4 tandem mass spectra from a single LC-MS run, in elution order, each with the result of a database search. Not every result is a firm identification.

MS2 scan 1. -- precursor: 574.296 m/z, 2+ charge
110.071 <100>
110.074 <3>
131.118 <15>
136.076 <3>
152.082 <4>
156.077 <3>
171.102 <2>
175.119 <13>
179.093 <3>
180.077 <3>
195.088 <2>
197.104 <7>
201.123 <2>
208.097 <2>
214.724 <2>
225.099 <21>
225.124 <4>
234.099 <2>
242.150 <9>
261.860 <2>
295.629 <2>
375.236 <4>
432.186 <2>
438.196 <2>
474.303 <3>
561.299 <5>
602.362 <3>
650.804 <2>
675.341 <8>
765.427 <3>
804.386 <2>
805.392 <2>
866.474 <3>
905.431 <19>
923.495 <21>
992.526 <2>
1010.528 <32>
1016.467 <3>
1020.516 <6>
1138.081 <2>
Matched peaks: y1 175.119, y3 375.236, y4 474.303, y5 602.362, y6 765.427, y7 866.474, y8 923.495, y9 1010.528, b2 225.099, y9-H2O 992.526, a2 197.104, internal VT 201.123, immonium H 110.071, immonium Y 136.076
Sequences that fit:
1. HSGTYQVTVR 99%
Molecular formula: C49H78N16O16; Order not fixed by the main ion series: T8-V9

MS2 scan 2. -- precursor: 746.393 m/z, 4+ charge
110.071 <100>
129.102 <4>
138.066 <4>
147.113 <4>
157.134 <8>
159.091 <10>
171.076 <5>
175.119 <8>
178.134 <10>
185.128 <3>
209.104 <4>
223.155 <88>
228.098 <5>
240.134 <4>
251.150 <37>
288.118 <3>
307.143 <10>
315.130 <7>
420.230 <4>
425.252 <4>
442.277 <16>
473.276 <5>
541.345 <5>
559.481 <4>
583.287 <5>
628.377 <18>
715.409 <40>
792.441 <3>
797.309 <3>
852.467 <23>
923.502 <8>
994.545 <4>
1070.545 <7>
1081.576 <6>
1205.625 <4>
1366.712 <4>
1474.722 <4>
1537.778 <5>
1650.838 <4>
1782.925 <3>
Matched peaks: y1 175.119, y4 442.277, y5 541.345, y6 628.377, y7 715.409, y8 852.467, y9 923.502, y10 994.545, y11 1081.576, y14 1366.712, b2 251.150, b6 583.287, y4-NH3 425.252, a2 223.155, internal AH 209.104, internal PAA 240.134, immonium H 110.071
Sequences that fit:
1. HIGSTSPLDNVRPAAVGDLSAAHSSVPLGR selected as M+1 80%
2. HIGSTSPLDN[Deamidated]VRPAAVGDLSAAHSSVPLGR 10%
The 1 Da shift has two readings: isotope or deamidation.

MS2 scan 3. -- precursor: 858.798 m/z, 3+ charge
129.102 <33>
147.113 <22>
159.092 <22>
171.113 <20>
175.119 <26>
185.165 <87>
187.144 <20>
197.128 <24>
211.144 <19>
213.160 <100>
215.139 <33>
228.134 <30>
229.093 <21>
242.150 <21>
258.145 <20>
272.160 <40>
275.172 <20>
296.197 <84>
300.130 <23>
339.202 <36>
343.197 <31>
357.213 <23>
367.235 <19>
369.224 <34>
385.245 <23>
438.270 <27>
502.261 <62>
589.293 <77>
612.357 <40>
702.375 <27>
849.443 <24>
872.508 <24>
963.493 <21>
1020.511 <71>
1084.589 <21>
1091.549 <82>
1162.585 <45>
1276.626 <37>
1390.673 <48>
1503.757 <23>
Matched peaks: y1 175.119, y4 502.261, y5 589.293, y6 702.375, y7 849.443, y8 963.493, y9 1020.511, y10 1091.549, y11 1162.585, y12 1276.626, y13 1390.673, y14 1503.757, internal VAG 228.134, internal NNA 300.130
Sequences that fit:
1. [Acetyl]-IKVAGHPNIVINNAAGNFISPTER 98%
Molecular formula: C114H184N34O34; Order not fixed by the main ion series: I1-V10, P21-E23

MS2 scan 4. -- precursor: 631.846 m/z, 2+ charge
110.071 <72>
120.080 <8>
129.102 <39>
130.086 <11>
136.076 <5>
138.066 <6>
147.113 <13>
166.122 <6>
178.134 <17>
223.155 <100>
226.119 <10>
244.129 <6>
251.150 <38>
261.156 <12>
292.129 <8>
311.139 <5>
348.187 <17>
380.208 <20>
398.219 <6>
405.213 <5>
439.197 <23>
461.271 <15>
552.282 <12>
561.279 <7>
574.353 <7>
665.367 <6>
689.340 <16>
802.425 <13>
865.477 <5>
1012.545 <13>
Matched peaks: y1 147.113, y2 261.156, y3 348.187, y4 461.271, y5 574.353, y7 865.477, y8 1012.545, b2 251.150, b3 398.219, b4 561.279, b5 689.340, b6 802.425, y1-H2O 129.102, y1-NH3 130.086, y2-NH3 244.129, b3-H2O 380.208, a2 223.155, internal YQ 292.129, internal FY 311.139, internal YQI 405.213, internal FYQ 439.197, internal IFYQ 552.282, immonium H 110.071, immonium F 120.080, immonium Y 136.076
Sequences that fit:
1. HIFYQILSNK 99%
Molecular formula: C60H91N15O15; Order not fixed by the main ion series: H1-I2

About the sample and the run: Sample organism: Homo sapiens. Conditions of this sample: clinical group: histologically normal; time: adult; material: heart; extract: basic reversed-phase peptide fractionation; method: basic reversed-phase fractionation, LTQ Orbitrap Elite; fraction: 15. The method of fragmentation was HCD.